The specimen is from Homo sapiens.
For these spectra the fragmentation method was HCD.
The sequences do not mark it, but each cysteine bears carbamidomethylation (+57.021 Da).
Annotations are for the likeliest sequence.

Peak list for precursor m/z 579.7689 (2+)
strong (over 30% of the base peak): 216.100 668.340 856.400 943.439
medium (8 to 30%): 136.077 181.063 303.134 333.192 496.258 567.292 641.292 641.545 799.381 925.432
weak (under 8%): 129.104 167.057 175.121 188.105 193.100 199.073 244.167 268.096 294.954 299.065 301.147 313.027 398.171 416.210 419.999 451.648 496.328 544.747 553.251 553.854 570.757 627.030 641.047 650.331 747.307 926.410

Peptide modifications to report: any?
No.

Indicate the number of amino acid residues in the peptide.
Number of residues: 11.

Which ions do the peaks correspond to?
- 175.121: y1
- 333.192: y3
- 496.258: y4
- 567.292: y5
- 668.340: y6
- 799.381: y7
- 856.400: y8
- 943.439: y9
- 216.100: b2
- 303.134: b3
- 650.331: y6-H2O
- 925.432: y9-H2O
- 926.410: y9-NH3
- 199.073: b2-NH3
- 188.105: a2
- 570.757: parent-H2O++
- 136.077: imm Y

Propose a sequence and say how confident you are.
SQSGMTAYGTR (99%)

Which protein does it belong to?
Calponin-2 (CNN2, Q99439), residues 177 to 187.

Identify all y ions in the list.
y1, y3, y4, y5, y6, y7, y8 and y9.